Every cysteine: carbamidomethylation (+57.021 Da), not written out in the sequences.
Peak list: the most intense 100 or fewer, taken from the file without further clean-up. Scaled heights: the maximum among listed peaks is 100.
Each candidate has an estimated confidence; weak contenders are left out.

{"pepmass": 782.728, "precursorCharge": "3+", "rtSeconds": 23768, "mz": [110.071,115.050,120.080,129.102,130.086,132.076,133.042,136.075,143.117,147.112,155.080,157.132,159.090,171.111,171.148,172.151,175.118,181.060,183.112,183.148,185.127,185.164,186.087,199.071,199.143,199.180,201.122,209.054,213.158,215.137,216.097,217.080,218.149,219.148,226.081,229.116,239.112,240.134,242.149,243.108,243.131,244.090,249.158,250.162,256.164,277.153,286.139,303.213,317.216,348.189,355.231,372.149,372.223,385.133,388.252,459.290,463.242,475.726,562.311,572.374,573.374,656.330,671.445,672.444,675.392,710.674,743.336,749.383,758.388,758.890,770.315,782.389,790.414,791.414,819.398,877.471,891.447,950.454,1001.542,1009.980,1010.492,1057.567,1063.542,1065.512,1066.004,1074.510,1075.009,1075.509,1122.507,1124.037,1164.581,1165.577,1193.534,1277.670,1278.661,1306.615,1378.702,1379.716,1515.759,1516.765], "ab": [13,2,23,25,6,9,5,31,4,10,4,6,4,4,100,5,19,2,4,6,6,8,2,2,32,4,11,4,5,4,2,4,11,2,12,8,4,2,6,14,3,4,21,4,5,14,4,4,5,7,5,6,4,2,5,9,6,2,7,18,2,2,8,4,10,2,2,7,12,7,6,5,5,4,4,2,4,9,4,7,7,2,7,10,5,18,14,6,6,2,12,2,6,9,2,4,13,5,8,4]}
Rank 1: VVEGSEMVHTLTICDIVCKR
Confidence in the match: firm
Chemical formula: C98H168N28O32S3; Monoisotopic mass: 2345.1542 Da; Order not shown by the fragments: G4-V8
Marked peaks:
| m/z | ion |
|---|---|
| 110.071 | H immonium |
| 133.042 | C(cam) immonium |
| 171.148 | a2 |
| 172.151 | a2 isotope |
| 175.118 | y1 |
| 185.164 | int. IV-CO |
| 199.071 | int. SE-H2O |
| 199.143 | b2 |
| 201.122 | int. VE-CO |
| 213.158 | int. IV |
| 215.137 | int. TL |
| 217.080 | int. SE |
| 229.116 | int. VE |
| 239.112 | int. HT |
| 286.139 | int. VEG |
| 303.213 | y2 |
| 463.242 | y3 |
| 475.726 | y7++ |
| 562.311 | y4 |
| 675.392 | y5 |
| 749.383 | y12-H2O++ |
| 758.388 | y12++ |
| 758.890 | y12++ isotope |
| 790.414 | y6 |
| 791.414 | y6 isotope |
| 950.454 | y7 |
| 1009.980 | y17++ |
| 1063.542 | y8 |
| 1065.512 | y18-H2O++ |
| 1074.510 | y18++ |
| 1075.009 | y18++ isotope |
| 1075.509 | y18++ 2nd isotope |
| 1124.037 | y19++ |
| 1164.581 | y9 |
| 1165.577 | y9 isotope |
| 1277.670 | y10 |
| 1378.702 | y11 |
| 1379.716 | y11 isotope |
| 1515.759 | y12 |
| 1516.765 | y12 isotope |

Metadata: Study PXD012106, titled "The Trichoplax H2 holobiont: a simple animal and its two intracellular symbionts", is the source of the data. Source organism: Trichoplax sp. H2. Experimental condition: material: whole animals. Protein cleavage by trypsin. Instrument: Q Exactive (fragmentation by HCD).